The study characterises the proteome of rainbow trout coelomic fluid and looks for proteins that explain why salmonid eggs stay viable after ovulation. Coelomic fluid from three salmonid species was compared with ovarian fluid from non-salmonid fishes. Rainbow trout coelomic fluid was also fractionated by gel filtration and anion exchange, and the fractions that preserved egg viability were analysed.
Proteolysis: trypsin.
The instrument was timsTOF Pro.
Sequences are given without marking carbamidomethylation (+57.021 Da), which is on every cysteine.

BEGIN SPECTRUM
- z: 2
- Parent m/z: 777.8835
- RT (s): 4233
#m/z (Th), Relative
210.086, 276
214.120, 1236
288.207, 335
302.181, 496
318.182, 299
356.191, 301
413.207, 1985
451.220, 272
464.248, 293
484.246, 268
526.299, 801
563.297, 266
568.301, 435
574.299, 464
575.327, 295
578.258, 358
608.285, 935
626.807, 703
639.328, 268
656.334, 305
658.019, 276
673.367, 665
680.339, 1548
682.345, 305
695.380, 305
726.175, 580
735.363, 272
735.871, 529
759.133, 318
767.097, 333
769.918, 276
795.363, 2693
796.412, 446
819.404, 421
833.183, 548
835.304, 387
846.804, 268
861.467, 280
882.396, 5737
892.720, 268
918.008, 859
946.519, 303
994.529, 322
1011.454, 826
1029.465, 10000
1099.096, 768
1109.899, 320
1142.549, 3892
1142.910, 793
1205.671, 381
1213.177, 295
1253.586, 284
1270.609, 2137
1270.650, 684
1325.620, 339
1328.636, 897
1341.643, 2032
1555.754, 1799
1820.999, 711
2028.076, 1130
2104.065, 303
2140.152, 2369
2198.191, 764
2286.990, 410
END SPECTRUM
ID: NVAQLFSDSSMSIR (99%)
Formula: C65H107N19O23S | Share of listed intensity explained: 58% | Protein: Uncharacterized protein (A0A8C9XQK7) | Protein positions: 314-327 | Precursor neutral mass: 1553.752 Da | Order taken from the database: N1-V2, S9-R14
Peak annotations:
y6+: 680.339
y7+: 795.363
y8+: 882.396
y9+: 1029.465
y10+: 1142.549
y11+: 1270.609
y12+: 1341.643
b2+: 214.120
b4+: 413.207
b5+: 526.299
b6+: 673.367
y9-H2O+: 1011.454
y11-NH3+: 1253.586
y11-H2O++: 626.807
b6-NH3+: 656.334